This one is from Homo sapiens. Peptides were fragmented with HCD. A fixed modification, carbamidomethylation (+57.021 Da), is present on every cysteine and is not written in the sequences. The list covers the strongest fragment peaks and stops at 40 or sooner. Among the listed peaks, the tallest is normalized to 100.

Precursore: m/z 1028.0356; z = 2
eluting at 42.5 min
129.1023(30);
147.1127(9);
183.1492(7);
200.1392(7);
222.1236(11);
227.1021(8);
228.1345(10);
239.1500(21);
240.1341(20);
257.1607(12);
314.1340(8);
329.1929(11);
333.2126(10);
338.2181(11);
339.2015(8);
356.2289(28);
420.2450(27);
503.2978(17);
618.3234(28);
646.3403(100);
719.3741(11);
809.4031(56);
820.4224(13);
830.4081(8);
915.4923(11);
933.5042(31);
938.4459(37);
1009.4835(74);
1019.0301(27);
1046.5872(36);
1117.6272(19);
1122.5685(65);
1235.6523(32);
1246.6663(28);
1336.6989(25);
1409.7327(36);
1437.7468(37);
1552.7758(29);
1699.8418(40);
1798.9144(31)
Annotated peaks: 147.1127 = y1 +K, 333.2126 = y3 +SV, 420.2450 = y4 +S, 646.3403 = y6 +PE, 809.4031 = y7 +Y, 938.4459 = y8 +E, 1009.4835 = y9 +A, 1122.5685 = y10 +L, 1235.6523 = y11 +L, 1336.6989 = y12 +T, 1437.7468 = y13 +T, 1552.7758 = y14 +D, 1699.8418 = y15 +F, 1798.9144 = y16 +V, 257.1607 = b2 +KQ, 356.2289 = b3 +V, 503.2978 = b4 +F, 618.3234 = b5 +D, 719.3741 = b6 +T, 820.4224 = b7 +T, 933.5042 = b8 +L, 1046.5872 = b9 +L, 1117.6272 = b10 +A, 1246.6663 = b11 +E, 1409.7327 = b12 +Y, 129.1023 = y1-H2O, 239.1500 = b2-H2O, 240.1341 = b2-NH3, 338.2181 = b3-H2O, 339.2015 = b3-NH3, 915.4923 = b8-H2O, 1019.0301 = precursor-H2O^2+, 200.1392 = int(QV-CO), 227.1021 = int(PE), 228.1345 = int(QV), 314.1340 = int(PES)
Putative peptide: KQVFDTTLLAEYPESSVK
Confidence in the match: firm, 99%
Other possibilities: none found
PTMs: none; Error: -0.3 ppm; Share of listed intensity explained: 96%; Backbone bonds with an ion: 14 of 17; Source protein: Protein-lysine methyltransferase METTL21C (METTL21C, Q5VZV1); Position in protein: 238-255; Taxon: Homo sapiens; Neutral mass: 2054.057 Da